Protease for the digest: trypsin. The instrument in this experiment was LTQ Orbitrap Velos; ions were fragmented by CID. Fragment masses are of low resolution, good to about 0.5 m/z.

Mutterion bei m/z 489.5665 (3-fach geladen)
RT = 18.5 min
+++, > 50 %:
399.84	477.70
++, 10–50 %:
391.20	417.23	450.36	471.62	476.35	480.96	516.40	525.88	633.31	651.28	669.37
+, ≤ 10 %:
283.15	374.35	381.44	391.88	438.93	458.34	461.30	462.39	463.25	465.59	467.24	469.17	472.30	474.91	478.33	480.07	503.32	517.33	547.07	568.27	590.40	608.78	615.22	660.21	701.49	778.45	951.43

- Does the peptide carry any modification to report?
  None.

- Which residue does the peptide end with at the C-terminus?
  R = arginine.

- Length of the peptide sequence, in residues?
  Peptide length = 13 residues.

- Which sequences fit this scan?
  YSTESTPGQVNQR [99%]

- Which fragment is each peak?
  391.20 -> y7-NH3²⁺ or y7-H2O²⁺; 399.84 -> y7²⁺; 417.23 -> y3; 450.36 -> y8²⁺; 463.25 -> b4-H2O; 467.24 -> b9-H2O²⁺; 476.35 -> b9²⁺; 516.40 -> y4; 517.33 -> y4 iso1; 525.88 -> b10²⁺; 568.27 -> b5; 608.78 -> y11²⁺; 651.28 -> b6-H2O; 669.37 -> b6; 701.49 -> y6; 951.43 -> b9

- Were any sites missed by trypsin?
  None present.

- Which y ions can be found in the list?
  y3, y4, y6, y7, y8 and y11.